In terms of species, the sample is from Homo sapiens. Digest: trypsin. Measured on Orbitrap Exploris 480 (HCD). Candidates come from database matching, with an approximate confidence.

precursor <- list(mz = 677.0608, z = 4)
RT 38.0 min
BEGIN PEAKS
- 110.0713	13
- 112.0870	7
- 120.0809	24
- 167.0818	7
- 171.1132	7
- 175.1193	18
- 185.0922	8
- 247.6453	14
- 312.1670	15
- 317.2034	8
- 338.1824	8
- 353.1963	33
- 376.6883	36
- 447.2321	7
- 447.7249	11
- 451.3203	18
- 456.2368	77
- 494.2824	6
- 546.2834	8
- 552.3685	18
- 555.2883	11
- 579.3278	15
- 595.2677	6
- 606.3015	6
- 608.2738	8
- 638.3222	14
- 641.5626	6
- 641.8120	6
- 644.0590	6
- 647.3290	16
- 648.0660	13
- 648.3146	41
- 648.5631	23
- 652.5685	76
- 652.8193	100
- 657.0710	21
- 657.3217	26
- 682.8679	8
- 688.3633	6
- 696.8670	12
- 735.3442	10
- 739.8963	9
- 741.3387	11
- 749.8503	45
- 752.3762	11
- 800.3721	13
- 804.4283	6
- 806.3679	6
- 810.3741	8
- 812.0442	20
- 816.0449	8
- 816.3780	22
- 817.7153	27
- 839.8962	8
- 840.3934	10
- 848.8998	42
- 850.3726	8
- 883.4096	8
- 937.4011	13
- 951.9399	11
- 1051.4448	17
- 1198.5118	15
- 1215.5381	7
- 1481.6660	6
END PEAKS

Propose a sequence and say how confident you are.
(tmtpro)-ERDHS(ph)PTPSVFNSDEERYR - 0.98

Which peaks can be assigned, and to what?
110.0713 is immonium H; 112.0870 is immonium R-17; 120.0809 is immonium F; 167.0818 is int(PS-18); 175.1193 is y1; 185.0922 is int(PS); 247.6453 is y3(2+); 312.1670 is y4(2+); 338.1824 is y2; 353.1963 is b3(2+); 376.6883 is y5(2+); 456.2368 is b5-98(2+); 494.2824 is y3; 555.2883 is b7-98(2+); 595.2677 is b7-18(2+); 606.3015 is y4-17; 608.2738 is y9(2+); 647.3290 is b9-98(2+); 652.5685 is precursor-98(4+); 652.8193 is precursor-98(4+) M+1; 688.3633 is b3-17; 696.8670 is b10-98(2+); 735.3442 is y5-17; 741.3387 is y12-17(2+); 749.8503 is y12(2+); 752.3762 is y5; 800.3721 is y13(2+); 810.3741 is b11-18(2+); 839.8962 is y14-18(2+); 840.3934 is y14-17(2+); 848.8998 is y14(2+); 850.3726 is y6-17; 883.4096 is y15-98(2+); 937.4011 is y7-17; 951.9399 is y16-98(2+); 1051.4448 is y8-17; 1198.5118 is y9-17; 1215.5381 is y9; 1481.6660 is y12-17

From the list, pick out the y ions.
y1, y2, y3, y4, y5, y9, y12, y13 and y14.

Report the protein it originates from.
Pre-mRNA 3'-end-processing factor FIP1 (FIP1L1, Q6UN15), residues 488 to 506.

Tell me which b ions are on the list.
b3.

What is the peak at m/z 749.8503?
At m/z 749.8503: y12(2+), corresponding to the last 12 residues (PSVFNSDEERYR), charge 2+.